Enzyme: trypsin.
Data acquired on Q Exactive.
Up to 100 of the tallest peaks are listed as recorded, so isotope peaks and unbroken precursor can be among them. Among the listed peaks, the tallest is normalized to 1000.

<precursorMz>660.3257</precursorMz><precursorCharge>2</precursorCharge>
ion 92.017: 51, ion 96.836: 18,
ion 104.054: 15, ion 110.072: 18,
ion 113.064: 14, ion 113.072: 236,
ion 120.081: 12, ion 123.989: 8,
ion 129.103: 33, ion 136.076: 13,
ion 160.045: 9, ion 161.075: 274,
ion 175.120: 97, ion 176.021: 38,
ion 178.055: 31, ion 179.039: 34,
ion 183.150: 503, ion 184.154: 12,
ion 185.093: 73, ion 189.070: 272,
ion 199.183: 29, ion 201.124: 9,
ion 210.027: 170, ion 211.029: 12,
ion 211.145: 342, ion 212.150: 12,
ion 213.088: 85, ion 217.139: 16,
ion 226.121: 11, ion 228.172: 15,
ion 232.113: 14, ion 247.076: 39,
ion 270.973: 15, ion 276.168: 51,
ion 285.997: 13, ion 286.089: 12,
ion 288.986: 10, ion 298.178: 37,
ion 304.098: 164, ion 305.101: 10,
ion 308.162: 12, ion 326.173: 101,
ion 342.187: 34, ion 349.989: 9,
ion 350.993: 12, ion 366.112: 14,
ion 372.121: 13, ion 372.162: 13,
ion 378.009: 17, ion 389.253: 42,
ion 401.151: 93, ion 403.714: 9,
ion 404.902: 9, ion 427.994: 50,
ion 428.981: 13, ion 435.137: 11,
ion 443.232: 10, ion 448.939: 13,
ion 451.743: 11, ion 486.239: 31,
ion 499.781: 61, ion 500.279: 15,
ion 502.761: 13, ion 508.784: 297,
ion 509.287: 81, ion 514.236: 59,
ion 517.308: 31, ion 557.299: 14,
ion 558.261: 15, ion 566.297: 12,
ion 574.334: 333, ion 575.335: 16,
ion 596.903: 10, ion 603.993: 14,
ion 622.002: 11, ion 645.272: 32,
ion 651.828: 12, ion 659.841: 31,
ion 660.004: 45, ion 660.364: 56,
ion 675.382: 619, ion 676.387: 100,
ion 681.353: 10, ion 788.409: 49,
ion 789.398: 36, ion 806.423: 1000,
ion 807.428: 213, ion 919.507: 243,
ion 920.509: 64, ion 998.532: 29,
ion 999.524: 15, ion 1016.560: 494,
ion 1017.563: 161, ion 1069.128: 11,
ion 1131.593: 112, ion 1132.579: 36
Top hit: GMDPIMTGQLTR (99%)
Modifications: none | Monoisotopic mass: 1318.6373 Da | Share of listed intensity explained: 82% | Bond coverage: 10 of 11 | Residues the ladder does not order: G1-M2
Peak identities: 104.054 immonium M, 161.075 a2, 175.120 y1, 183.150 int. PI-CO, 184.154 int. PI-CO iso1, 185.093 int. DP-CO, 189.070 b2, 211.145 int. PI, 212.150 int. PI iso1, 213.088 int. DP, 247.076 int. MD, 276.168 y2, 286.089 b3-H2O, 304.098 b3, 305.101 b3 iso1, 326.173 int. DPI, 342.187 int. PIM, 389.253 y3, 401.151 b4, 403.714 y7^2+, 443.232 int. PIMT, 451.743 y8-NH3^2+, 486.239 a5, 499.781 y9-H2O^2+, 500.279 y9-H2O^2+ iso1, 508.784 y9^2+, 509.287 y9^2+ iso1, 514.236 b5, 517.308 y4, 566.297 y10^2+, 574.334 y5, 575.335 y5 iso1, 645.272 b6, 675.382 y6, 676.387 y6 iso1, 788.409 y7-H2O, 789.398 y7-NH3, 806.423 y7, 807.428 y7 iso1, 919.507 y8, 920.509 y8 iso1, 1016.560 y9, 1017.563 y9 iso1, 1131.593 y10